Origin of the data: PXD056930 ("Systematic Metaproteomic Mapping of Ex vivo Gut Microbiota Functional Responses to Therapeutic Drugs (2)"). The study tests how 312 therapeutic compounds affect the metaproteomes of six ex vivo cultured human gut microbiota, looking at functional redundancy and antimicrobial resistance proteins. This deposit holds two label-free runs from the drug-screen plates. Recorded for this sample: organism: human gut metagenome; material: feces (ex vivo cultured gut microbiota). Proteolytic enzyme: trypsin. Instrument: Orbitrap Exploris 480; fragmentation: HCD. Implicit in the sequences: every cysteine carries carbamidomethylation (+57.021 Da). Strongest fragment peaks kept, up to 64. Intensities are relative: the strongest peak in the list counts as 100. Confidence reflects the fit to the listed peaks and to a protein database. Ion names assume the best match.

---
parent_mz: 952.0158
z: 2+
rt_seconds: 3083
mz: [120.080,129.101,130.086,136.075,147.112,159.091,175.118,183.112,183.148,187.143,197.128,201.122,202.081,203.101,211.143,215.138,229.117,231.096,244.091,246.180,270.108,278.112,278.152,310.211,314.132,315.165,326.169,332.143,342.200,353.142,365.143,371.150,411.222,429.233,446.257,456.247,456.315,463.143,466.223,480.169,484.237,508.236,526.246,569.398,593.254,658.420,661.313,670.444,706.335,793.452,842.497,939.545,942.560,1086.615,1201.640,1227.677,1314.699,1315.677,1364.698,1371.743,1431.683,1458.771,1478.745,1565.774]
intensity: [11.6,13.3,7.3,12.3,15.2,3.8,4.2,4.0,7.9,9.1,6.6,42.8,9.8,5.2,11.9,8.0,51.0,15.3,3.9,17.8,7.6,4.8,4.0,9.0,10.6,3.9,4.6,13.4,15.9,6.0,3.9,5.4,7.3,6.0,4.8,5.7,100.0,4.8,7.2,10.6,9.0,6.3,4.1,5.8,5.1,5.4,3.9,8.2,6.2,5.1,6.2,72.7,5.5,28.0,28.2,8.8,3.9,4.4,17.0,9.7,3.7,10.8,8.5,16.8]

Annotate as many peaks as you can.
147.112  y1 +K
446.257  y4 +DAI
942.560  y9
1227.677  y12 +GDL
1371.743  y14 +GS
1458.771  y15 +S
231.096  b2 +TE
332.143  b3 +T
129.101  y1-H2O
130.086  y1-NH3
429.233  y4-NH3
314.132  b3-H2O
203.101  a2

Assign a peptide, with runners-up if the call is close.
TETLSGSGDLGQVLVDAIK (90%)

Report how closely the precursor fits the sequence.
Error +11.8 ppm vs. calculated m/z 952.0046.

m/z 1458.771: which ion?
Assignment for m/z 1458.771: y15, i.e. the last 15 residues (SGSGDLGQVLVDAIK), charge 1+.

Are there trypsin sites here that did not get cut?
No site was missed.

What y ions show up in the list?
y1, y4, y9, y12, y14 and y15.